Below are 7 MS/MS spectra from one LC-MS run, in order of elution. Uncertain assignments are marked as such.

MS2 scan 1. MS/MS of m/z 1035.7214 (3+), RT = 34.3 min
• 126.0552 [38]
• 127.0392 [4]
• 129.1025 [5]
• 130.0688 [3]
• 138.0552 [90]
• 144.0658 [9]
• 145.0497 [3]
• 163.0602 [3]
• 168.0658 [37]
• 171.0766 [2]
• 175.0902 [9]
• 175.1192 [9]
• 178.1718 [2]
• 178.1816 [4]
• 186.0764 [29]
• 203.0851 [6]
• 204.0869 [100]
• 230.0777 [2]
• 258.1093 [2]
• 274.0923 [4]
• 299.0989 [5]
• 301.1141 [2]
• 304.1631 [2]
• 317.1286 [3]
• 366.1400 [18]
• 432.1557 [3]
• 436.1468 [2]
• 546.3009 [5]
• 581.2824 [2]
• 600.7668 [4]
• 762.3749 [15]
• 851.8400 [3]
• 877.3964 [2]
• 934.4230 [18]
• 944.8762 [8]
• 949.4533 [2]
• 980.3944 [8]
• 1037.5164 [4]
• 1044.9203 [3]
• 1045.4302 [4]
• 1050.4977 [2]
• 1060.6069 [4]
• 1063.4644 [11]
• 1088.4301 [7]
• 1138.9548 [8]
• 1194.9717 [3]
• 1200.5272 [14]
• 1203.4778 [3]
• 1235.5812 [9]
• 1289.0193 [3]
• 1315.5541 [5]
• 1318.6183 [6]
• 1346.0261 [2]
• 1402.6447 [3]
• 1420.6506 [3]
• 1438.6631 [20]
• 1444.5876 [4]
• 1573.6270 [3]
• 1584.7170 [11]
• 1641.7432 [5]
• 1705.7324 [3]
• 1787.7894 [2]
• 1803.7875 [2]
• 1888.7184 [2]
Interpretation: MANDS[+79.9663]TETSEAGEEEEDHEGDSENKER
Match probability: 75%
Not ruled out: MANDST[+79.9663]ETSEAGEEEEDHEGDSENKER, 25%
Same sequence; the site is what is uncertain.
Assignments (top candidate):
175.0902 → a(2)
175.1192 → y(1)
203.0851 → b(2)
258.1093 → int(EAG)
301.1141 → int(AND)
304.1631 → y(2)
317.1286 → b(3)
432.1557 → b(4)
546.3009 → y(4)
600.7668 → y(10) 2+
762.3749 → y(6)
851.8400 → y(14) 2+
877.3964 → y(7)
934.4230 → y(8)
944.8762 → y(16) 2+
980.3944 → y(17) 2+
1044.9203 → y(18) 2+
1045.4302 → y(18) 2+ isotope
1063.4644 → y(9)
1088.4301 → y(19) 2+
1138.9548 → y(20) 2+
1194.9717 → y(21)-NH3 2+
1200.5272 → y(10)
1203.4778 → y(21) 2+
1315.5541 → y(11)
1346.0261 → y(24)-H3PO4 2+
1444.5876 → y(12)
1573.6270 → y(13)

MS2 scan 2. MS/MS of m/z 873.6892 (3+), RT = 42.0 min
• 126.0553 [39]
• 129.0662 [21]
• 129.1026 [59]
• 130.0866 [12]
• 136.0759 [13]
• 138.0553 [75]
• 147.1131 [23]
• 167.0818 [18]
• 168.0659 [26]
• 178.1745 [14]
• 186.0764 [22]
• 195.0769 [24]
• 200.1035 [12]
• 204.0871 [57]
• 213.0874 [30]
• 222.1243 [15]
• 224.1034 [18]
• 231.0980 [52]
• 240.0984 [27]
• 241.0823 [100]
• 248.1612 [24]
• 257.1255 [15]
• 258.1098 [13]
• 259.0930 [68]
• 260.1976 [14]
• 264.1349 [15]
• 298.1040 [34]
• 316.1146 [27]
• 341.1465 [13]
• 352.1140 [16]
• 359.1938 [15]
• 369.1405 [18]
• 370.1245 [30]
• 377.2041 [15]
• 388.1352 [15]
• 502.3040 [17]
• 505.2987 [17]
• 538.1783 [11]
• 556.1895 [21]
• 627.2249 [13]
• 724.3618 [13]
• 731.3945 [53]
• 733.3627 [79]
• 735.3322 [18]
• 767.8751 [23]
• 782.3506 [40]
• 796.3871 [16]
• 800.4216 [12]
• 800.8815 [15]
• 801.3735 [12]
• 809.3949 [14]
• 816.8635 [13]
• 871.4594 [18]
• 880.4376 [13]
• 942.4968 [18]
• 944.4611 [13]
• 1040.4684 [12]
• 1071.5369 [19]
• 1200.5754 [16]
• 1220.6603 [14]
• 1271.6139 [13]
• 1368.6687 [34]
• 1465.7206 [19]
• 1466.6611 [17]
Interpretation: EEEEGAAATS[+79.9663]PPAEEAAS[+79.9663]PEKETK isolated at M+1
Match probability: 98%
Assignments:
129.0662 → int(GA)
129.1026 → y(1)-H2O
130.0866 → y(1)-NH3
147.1131 → y(1)
200.1035 → int(GAA)
231.0980 → a(2)
240.0984 → int(EGA-H2O)
241.0823 → b(2)-H2O
248.1612 → y(2)
258.1098 → int(EGA)
259.0930 → b(2)
298.1040 → int(EEG-H2O)
316.1146 → int(EEG)
359.1938 → y(3)-H2O
370.1245 → b(3)-H2O
377.2041 → y(3)
388.1352 → b(3)
505.2987 → y(4)
556.1895 → b(5)-H2O
627.2249 → b(6)-H2O
731.3945 → y(6)
733.3627 → y(14)-H3PO4 2+
782.3506 → y(14) 2+
800.4216 → y(7)-H3PO4
816.8635 → y(15)-H3PO4 2+
871.4594 → y(8)-H3PO4
942.4968 → y(9)-H3PO4
1040.4684 → y(9)
1071.5369 → y(10)-H3PO4
1200.5754 → y(11)-H3PO4
1271.6139 → y(12)-H3PO4
1368.6687 → y(13)-H3PO4
1465.7206 → y(14)-H3PO4

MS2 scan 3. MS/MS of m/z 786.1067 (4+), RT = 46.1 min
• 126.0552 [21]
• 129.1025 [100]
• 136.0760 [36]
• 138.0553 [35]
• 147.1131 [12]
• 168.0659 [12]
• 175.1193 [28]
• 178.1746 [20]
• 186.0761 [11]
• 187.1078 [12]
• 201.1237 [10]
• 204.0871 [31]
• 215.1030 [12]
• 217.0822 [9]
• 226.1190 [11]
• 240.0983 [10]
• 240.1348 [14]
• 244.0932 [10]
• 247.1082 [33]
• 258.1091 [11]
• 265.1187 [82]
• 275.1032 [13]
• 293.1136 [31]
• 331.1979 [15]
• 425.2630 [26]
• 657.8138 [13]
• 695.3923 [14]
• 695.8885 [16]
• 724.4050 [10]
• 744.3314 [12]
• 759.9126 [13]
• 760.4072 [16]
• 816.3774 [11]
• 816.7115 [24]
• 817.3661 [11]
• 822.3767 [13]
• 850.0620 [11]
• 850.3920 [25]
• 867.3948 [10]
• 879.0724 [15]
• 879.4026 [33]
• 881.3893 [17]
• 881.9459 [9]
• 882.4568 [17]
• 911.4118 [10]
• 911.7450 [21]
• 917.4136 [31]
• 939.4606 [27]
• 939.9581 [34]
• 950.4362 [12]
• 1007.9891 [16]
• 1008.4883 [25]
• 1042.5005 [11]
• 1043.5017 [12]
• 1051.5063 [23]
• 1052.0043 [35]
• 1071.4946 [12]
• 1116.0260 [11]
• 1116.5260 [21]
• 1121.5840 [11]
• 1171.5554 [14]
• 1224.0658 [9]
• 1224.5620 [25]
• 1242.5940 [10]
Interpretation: EYVNSTSEESHDEDEIRPVQQ[+0.9840]QDLHR
Match probability: 30%
Not ruled out: EYVNSTSEESHDEDEIRPVQ[+0.9840]QQDLHR, 30%; EYVNSTSEESHDEDEIRPVQQQ[+0.9840]DLHR, 30%; EYVN[+0.9840]STSEESHDEDEIRPVQQQDLHR, 5%
Same sequence; the site is what is uncertain.
Assignments (top candidate):
136.0760 → Imm-Y
175.1193 → y(1)
217.0822 → int(SE)
244.0932 → int(QD)
258.1091 → int(QQ[+0.9840])
265.1187 → a(2)
275.1032 → b(2)-H2O
293.1136 → b(2)
425.2630 → y(3)
695.8885 → y(11) 2+
760.4072 → y(12) 2+
816.7115 → y(20) 3+
850.3920 → y(21) 3+
879.4026 → y(22) 3+
917.4136 → y(23) 3+
939.9581 → y(15) 2+
950.4362 → y(24) 3+
1008.4883 → y(16) 2+
1043.5017 → y(17)-NH3 2+
1052.0043 → y(17) 2+
1116.5260 → y(18) 2+
1121.5840 → y(9)
1224.5620 → y(20) 2+

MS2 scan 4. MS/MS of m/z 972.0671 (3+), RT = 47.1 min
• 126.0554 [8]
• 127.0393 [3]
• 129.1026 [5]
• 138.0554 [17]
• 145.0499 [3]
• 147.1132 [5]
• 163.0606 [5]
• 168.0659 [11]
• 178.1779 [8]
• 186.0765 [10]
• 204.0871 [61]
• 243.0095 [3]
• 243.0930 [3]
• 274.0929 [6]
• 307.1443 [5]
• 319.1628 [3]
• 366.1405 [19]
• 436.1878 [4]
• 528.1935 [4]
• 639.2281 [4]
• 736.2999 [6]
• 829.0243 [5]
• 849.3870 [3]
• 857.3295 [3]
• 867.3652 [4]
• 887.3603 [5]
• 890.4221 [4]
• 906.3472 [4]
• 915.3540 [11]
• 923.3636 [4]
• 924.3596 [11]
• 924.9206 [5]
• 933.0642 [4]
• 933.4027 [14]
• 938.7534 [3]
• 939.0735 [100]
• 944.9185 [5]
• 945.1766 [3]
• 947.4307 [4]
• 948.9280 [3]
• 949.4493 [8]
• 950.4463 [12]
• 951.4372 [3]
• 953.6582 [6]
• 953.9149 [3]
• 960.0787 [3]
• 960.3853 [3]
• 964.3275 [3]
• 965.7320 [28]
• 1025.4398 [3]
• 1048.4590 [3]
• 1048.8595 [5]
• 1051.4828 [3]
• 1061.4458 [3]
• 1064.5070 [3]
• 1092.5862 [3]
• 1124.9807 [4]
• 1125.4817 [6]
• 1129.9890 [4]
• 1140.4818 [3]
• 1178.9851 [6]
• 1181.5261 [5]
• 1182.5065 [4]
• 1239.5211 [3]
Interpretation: SGWQGRYC[+57.0215]DEC[+57.0215]IPHIGC[+57.0215]RHGT[+79.9663]C[+57.0215]K
Match probability: 45%
Not ruled out: S[+79.9663]GWQGRYC[+57.0215]DEC[+57.0215]IPHIGC[+57.0215]RHGTC[+57.0215]K, 5%; none of these, 50%
Same sequence; the site is what is uncertain.
Assignments (top candidate):
129.1026 → y(1)-H2O
147.1132 → y(1)
307.1443 → y(2)
528.1935 → y(8) 2+
960.3853 → y(15) 2+

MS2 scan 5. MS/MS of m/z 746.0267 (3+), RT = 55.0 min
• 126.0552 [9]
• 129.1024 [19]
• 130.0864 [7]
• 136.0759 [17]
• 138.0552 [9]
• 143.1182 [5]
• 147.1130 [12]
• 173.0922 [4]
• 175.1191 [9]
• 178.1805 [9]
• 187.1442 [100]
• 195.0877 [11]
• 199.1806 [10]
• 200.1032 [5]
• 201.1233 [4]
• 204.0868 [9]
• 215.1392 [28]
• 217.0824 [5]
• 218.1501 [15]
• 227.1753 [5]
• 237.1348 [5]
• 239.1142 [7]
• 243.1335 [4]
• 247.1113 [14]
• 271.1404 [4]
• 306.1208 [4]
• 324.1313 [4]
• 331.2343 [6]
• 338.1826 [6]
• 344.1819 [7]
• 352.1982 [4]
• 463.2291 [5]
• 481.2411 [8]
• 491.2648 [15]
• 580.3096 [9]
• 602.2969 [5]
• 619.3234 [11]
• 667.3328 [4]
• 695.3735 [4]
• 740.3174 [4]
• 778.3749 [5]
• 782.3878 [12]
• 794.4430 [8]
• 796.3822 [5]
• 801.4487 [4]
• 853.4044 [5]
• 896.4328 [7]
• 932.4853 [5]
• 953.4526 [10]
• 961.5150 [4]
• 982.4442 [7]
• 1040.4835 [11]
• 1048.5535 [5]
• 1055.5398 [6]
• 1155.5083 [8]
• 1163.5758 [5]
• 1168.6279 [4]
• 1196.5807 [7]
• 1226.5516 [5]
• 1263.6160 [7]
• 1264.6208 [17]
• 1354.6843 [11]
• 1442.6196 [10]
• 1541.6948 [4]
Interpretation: TLQ[+0.9840]ITHVSEADSGNYQC[+57.0215]IAK
Match probability: 99%
Assignments:
129.1024 → y(1)-H2O
130.0864 → y(1)-NH3
136.0759 → Imm-Y
147.1130 → y(1)
187.1442 → a(2)
201.1233 → y(2)-NH3
215.1392 → b(2)
217.0824 → int(SE)
218.1501 → y(2)
237.1348 → int(HV)
239.1142 → int(TH)
243.1335 → int(LQ[+0.9840])
331.2343 → y(3)
338.1826 → int(THV)
344.1819 → b(3)
352.1982 → int(ITH)
481.2411 → int(Q[+0.9840]ITH)
491.2648 → y(4)
602.2969 → y(5)-NH3
619.3234 → y(5)
695.3735 → b(6)
782.3878 → y(6)
794.4430 → b(7)
896.4328 → y(7)
953.4526 → y(8)
1040.4835 → y(9)
1155.5083 → y(10)
1196.5807 → b(11)
1226.5516 → y(11)
1442.6196 → y(13)
1541.6948 → y(14)

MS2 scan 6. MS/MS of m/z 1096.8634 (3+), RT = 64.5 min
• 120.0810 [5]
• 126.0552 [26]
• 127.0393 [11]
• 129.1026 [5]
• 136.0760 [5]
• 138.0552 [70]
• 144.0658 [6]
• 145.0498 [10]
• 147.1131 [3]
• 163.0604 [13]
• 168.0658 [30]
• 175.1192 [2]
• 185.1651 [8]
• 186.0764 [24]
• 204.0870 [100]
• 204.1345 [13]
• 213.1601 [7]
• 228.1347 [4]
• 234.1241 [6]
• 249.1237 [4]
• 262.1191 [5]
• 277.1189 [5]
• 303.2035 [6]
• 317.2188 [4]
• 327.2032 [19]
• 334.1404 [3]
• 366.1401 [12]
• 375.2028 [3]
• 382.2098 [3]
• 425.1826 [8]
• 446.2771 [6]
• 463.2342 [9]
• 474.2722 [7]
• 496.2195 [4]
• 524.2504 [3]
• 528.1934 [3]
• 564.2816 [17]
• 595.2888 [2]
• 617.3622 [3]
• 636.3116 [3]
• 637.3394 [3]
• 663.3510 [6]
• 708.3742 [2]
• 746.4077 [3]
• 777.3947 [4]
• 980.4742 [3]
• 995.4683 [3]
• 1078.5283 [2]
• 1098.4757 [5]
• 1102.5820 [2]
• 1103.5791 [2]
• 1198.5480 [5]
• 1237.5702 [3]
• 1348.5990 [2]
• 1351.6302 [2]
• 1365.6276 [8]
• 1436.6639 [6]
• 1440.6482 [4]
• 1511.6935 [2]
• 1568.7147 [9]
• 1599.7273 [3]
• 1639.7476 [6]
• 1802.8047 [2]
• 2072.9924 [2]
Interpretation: FEGEPATHTQPGVQLQSN[+0.9840]TYDLQESNVGLK
Match probability: 30%
Not ruled out: FEGEPATHTQPGVQLQ[+0.9840]SNTYDLQESNVGLK, 20%; FEGEPATHTQPGVQ[+0.9840]LQSNTYDLQESNVGLK, 20%; FEGEPATHTQPGVQLQSNTYDLQESNVGLK isolated at M+1, 10%; none of these, 20%
Assignments (top candidate):
120.0810 → Imm-F
129.1026 → y(1)-H2O
136.0760 → Imm-Y
147.1131 → y(1)
249.1237 → a(2)
277.1189 → b(2)
317.2188 → y(3)
334.1404 → b(3)
617.3622 → y(6)
746.4077 → y(7)
1102.5820 → y(10)
1103.5791 → y(10) isotope
1351.6302 → b(13)

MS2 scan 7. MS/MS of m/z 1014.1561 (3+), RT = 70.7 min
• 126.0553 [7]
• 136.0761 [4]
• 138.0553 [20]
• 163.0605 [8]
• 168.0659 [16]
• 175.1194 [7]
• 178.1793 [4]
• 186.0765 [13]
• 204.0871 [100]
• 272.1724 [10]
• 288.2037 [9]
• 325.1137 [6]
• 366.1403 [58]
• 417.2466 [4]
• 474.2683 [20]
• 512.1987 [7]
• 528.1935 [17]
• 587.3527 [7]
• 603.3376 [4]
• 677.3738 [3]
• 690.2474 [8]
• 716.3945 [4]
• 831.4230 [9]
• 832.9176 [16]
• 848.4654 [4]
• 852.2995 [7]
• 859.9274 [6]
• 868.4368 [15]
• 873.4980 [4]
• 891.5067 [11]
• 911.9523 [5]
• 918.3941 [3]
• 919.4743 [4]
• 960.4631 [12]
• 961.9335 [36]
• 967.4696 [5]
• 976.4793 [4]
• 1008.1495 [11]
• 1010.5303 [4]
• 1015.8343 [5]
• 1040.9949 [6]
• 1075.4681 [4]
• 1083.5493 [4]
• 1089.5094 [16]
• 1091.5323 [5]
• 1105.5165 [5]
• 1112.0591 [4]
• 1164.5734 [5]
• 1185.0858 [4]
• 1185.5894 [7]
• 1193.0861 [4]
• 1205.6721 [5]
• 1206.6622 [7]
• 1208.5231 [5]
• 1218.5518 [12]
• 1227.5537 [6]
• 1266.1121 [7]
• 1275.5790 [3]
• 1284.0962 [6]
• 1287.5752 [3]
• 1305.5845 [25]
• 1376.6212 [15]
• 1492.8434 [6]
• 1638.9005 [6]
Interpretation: AVQHLQTISNLSEN[+0.9840]QASEEEDELGELR
Match probability: 60%
Not ruled out: AVQHLQTISNLSENQ[+0.9840]ASEEEDELGELR, 35%
Same sequence; the site is what is uncertain.
Assignments (top candidate):
175.1194 → y(1)
288.2037 → y(2)
417.2466 → y(3)
474.2683 → y(4)
587.3527 → y(5)
603.3376 → b(11) 2+
677.3738 → b(6)
716.3945 → y(6)
831.4230 → y(7)
832.9176 → b(15) 2+
859.9274 → b(16)-NH3 2+
868.4368 → b(16) 2+
873.4980 → b(8)-H2O
891.5067 → b(8)
911.9523 → b(17) 2+
918.3941 → y(16) 2+
960.4631 → y(8)
967.4696 → b(18)-H2O 2+
976.4793 → b(18) 2+
1008.1495 → precursor-H2O 3+
1040.9949 → b(19) 2+
1075.4681 → y(19) 2+
1089.5094 → y(9)
1105.5165 → b(20) 2+
1205.6721 → b(11)
1218.5518 → y(10)
1227.5537 → b(22) 2+
1275.5790 → b(23)-NH3 2+
1284.0962 → b(23) 2+
1287.5752 → y(11)-H2O
1305.5845 → y(11)
1376.6212 → y(12)

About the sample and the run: Experimental condition: organism: Mus musculus; material: brain; treatment: untreated; extract: MAX glycopeptide enrichment. The sample was digested using trypsin. Acquired on Orbitrap Fusion Lumos with HCD.